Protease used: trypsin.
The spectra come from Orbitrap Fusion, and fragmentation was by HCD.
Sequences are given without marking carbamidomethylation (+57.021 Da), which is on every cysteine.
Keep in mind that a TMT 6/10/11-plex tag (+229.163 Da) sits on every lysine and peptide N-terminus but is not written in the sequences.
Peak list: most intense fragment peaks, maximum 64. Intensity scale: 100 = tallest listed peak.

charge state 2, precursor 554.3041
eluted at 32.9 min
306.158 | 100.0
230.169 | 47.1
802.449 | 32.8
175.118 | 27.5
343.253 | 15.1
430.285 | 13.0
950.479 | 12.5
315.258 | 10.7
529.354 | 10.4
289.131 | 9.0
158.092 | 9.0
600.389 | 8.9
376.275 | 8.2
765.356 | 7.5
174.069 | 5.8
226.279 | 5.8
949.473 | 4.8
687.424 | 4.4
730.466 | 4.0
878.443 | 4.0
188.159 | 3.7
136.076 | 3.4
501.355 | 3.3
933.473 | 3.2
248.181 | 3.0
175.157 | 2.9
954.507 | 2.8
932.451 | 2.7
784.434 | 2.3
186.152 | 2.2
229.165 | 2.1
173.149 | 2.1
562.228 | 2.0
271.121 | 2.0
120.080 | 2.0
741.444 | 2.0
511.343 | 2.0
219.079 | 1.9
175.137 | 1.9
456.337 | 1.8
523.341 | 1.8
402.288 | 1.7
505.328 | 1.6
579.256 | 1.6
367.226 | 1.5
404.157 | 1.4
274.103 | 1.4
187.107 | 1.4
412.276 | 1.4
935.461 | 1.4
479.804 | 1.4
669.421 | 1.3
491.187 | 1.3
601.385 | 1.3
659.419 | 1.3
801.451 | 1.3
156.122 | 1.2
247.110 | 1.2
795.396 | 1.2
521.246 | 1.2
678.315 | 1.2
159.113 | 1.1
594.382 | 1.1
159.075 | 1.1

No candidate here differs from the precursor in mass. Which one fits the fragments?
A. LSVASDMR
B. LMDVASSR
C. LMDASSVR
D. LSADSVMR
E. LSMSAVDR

A
Series b and y, matched ions: 11 for A, 4 for B, 4 for C, 8 for D and 6 for E.

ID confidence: 0.99
Interpreted peaks: 158.092 y1-NH3+, 159.075 int AS, 159.113 int SV-CO, 175.118 y1+, 187.107 int SV, 230.169 intact tag, 274.103 int ASD, 289.131 y2-NH3+, 306.158 y2+, 315.258 a1+, 343.253 b1+, 402.288 a2+, 404.157 y3-NH3+, 412.276 b2-H2O+, 430.285 b2+, 491.187 y4-NH3+, 501.355 a3+, 511.343 b3-H2O+, 529.354 b3+, 562.228 y5-NH3+, 579.256 y5+, 600.389 b4+, 669.421 b5-H2O+, 678.315 y6+, 687.424 b5+, 765.356 y7+, 784.434 b6-H2O+, 802.449 b6+